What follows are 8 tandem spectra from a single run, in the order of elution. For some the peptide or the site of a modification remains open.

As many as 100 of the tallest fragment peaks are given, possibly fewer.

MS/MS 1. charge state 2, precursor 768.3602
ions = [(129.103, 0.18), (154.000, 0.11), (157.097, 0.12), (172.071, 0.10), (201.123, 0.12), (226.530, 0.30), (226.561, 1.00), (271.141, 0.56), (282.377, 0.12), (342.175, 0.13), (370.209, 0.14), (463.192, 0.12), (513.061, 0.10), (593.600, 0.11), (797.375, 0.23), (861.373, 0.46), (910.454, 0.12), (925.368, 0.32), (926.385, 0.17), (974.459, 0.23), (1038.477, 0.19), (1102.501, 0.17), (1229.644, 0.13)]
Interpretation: GVNVQLGPM[+15.9949]MNM[+15.9949]GR (0.30); else GVNVQLGPM[+15.9949]M[+15.9949]NMGR (0.30); else GVNVQLGPMM[+15.9949]NM[+15.9949]GR (0.25)
Too few site-determining ions to place the modification firmly.
Matched peaks, taking the likeliest candidate:
- 129.103: a2
- 157.097: b2
- 271.141: b3
- 370.209: b4
- 463.192: y8^2
- 861.373: y8-CH4SO
- 925.368: y8
- 974.459: y9-CH4SO

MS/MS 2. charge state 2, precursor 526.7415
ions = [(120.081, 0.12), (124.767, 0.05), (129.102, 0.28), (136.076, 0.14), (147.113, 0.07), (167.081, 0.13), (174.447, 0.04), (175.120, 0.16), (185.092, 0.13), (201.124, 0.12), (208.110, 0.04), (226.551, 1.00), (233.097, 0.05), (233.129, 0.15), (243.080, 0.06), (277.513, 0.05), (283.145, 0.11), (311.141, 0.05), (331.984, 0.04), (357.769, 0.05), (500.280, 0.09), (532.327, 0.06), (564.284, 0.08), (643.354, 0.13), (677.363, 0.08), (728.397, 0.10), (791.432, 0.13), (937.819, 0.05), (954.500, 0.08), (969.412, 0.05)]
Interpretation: EMDIELM[+15.9949]R (0.90)
Matched peaks:
- 175.120: y1
- 233.097: a2
- 243.080: b2-H2O
- 500.280: y4-CH4SO
- 564.284: y4
- 677.363: y5
- 728.397: y6-CH4SO

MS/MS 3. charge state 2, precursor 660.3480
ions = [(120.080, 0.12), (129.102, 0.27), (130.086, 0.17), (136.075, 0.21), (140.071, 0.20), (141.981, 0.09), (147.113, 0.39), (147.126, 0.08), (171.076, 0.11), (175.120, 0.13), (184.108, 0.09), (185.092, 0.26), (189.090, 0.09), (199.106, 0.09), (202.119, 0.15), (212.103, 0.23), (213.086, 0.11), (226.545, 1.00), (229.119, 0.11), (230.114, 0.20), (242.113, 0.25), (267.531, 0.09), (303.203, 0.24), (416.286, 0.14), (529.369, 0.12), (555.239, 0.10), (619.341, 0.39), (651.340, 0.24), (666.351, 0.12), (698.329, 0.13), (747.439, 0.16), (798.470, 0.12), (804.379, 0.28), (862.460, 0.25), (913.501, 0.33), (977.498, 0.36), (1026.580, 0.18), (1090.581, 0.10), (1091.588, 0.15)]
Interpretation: QTIDDAM[+15.9949]LLGVK (0.99)
Matched peaks:
- 129.102: y1-H2O
- 130.086: y1-NH3
- 147.113: y1
- 202.119: a2
- 212.103: b2-H2O
- 213.086: b2-NH3
- 230.114: b2
- 303.203: y3
- 416.286: y4
- 529.369: y5
- 555.239: b5-H2O
- 651.340: precursor-H2O^2
- 747.439: y7
- 798.470: y8-CH4SO
- 862.460: y8
- 913.501: y9-CH4SO
- 977.498: y9
- 1026.580: y10-CH4SO
- 1090.581: y10

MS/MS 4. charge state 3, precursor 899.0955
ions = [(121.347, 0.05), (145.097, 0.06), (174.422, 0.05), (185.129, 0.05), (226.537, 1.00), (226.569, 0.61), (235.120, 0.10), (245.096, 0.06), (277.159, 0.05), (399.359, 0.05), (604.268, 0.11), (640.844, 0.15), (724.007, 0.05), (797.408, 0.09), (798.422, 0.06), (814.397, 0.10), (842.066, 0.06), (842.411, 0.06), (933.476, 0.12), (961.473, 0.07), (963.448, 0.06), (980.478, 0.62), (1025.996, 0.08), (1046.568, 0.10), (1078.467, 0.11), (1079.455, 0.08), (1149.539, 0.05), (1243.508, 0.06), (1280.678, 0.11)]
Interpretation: TAPM[+15.9949]EVEAQEPTDPHLAVTLENMR (0.90)
Matched peaks:
- 145.097: a2
- 640.844: y11^2
- 797.408: y14^2
- 933.476: y8
- 961.473: y17^2
- 1025.996: y18^2
- 1046.568: y9
- 1280.678: y11

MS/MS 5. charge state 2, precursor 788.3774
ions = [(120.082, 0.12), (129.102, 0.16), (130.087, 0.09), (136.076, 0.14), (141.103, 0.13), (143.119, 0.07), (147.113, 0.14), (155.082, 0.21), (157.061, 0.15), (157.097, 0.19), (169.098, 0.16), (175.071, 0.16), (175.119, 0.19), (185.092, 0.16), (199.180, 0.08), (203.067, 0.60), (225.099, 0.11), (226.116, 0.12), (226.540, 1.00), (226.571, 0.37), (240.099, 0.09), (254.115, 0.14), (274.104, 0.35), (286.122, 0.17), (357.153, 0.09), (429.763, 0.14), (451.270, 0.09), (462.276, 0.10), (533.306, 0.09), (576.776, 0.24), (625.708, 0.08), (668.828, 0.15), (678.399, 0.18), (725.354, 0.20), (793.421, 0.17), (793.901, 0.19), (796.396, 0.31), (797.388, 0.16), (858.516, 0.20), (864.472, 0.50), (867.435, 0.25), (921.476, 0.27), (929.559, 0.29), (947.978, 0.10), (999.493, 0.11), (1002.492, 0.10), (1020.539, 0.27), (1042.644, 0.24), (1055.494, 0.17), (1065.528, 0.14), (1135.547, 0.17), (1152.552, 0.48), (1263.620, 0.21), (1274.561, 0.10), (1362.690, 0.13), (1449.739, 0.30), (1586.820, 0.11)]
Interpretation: [-17.0265]-QQPSSSNPYAAMLAK (0.99)
Matched peaks:
- 129.102: y1-H2O
- 130.087: y1-NH3
- 136.076: imm Y
- 147.113: y1
- 240.099: b2
- 462.276: y4
- 533.306: y5
- 668.828: y13^2
- 864.472: y8
- 1065.528: y10
- 1135.547: y11-NH3
- 1152.552: y11
Likely co-fragmented peptide: APVAVVHLAALPAPGMAASSTQFR/3 at m/z 788.10, with b2 169.098, y1 175.119, y6 725.354, y7 796.396, b9 858.516, y8 867.435, b10 929.559, b11 1042.644, y10 1055.494

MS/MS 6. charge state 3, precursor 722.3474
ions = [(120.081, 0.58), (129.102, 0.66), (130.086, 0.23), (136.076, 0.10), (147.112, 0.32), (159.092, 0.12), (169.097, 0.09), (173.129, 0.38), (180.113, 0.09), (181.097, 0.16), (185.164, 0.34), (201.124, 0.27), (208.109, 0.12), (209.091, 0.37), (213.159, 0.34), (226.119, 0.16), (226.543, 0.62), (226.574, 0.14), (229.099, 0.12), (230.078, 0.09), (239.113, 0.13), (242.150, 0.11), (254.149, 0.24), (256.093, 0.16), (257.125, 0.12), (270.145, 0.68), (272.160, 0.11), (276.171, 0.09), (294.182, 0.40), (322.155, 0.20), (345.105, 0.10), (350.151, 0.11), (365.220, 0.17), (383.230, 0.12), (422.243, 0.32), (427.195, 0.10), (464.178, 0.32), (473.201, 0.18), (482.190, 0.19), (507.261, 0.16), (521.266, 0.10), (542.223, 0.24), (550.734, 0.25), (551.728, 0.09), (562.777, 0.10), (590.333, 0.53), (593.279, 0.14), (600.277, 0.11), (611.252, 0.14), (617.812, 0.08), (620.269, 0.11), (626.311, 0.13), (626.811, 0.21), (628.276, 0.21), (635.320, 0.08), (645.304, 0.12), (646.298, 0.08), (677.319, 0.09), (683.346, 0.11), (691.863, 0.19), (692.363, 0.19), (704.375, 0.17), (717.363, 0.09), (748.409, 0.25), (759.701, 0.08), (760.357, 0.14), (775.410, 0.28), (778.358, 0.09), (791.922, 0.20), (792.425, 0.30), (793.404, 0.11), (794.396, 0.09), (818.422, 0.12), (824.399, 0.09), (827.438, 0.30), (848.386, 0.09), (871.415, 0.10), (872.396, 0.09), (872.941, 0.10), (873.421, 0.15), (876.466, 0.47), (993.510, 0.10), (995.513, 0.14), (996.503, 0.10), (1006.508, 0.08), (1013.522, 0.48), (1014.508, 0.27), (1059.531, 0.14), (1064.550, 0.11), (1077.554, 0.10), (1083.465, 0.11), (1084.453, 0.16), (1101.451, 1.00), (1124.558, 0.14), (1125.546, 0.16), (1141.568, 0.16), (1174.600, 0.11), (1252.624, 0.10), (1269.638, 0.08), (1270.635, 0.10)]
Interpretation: WYAPMIDNPAYKGEWAPR (0.90)
Matched peaks:
- 136.076: imm Y
- 159.092: imm W
- 322.155: a2
- 350.151: b2
- 824.399: y14^2
- 872.941: y15^2
- 1006.508: y8
- 1059.531: y9-H2O
- 1077.554: y9
- 1174.600: y10
- 1270.635: y11-H2O

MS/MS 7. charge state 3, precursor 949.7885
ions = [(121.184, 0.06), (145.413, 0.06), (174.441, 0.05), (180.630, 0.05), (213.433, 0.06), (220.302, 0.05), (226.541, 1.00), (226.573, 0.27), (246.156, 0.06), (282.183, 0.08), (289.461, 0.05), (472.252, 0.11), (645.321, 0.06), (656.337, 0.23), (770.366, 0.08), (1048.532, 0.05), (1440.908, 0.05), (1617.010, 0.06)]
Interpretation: SGITTNAIAPALIEETNM[+15.9949]M[+15.9949]SNPSPEAR (0.60)
Matched peaks:
- 246.156: y2
- 282.183: IAP internal
- 472.252: y4
- 645.321: b7
- 656.337: y6

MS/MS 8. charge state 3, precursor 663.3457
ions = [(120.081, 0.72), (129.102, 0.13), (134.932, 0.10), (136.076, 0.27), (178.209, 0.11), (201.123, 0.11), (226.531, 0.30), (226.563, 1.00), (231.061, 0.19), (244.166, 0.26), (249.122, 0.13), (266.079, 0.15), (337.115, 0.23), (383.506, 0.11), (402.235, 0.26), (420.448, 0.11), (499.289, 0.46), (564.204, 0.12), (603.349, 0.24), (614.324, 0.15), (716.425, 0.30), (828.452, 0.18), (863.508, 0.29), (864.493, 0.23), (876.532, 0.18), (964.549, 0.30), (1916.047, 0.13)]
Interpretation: LQEEIVTAFETLDPSAPK (0.90)
Matched peaks:
- 120.081: imm F
- 129.102: y1-H2O
- 244.166: y2
- 402.235: y4
- 499.289: y5
- 614.324: y6
- 828.452: y8

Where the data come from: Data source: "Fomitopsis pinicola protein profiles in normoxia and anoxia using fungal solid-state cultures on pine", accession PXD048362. The sample was sourced from Fomitopsis pinicola. Proteins run briefly into SDS-PAGE, excised as a single band, trypsin digested; peptides analysed by LC-MS/MS on an Orbitrap (Q-Exactive HF / Exploris 480). Enzymatic digestion was performed using trypsin. Instrument: Orbitrap Exploris 480.